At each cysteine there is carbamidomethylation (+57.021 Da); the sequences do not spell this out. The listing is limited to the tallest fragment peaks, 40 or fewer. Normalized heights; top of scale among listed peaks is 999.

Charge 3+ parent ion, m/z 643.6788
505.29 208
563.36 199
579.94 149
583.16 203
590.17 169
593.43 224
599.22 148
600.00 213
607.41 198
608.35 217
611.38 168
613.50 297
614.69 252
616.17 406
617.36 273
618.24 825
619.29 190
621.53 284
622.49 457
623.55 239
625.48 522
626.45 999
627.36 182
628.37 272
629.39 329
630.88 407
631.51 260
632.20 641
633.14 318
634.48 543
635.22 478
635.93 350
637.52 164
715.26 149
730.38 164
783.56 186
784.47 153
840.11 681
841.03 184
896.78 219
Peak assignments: 505.29 y(9)++, 783.56 y(14)++, 840.11 y(15)++ +L, 896.78 y(16)++ +L
Top hit: HLLIQEADTTSHHLSVK, probability 90%
Modified residues: none
Theoretical neutral mass: 1928.0116 Da
Cleavages seen: 4 of 16
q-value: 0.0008
From protein: A disintegrin and metalloproteinase with thrombospondin motifs 2 (Adamts2, Q8C9W3)
Residues: 751-767
Order not fixed by the main ion series: I4-D8, T9-K17

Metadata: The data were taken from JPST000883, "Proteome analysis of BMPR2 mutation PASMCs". Species: Mus musculus. Sample details: material: pulmonary artery smooth muscle cells; treatment: hypoxia. Digestion: trypsin. Spectrometer: Orbitrap Fusion ETD. Low-resolution MS/MS; allow 0.5 m/z on fragment masses.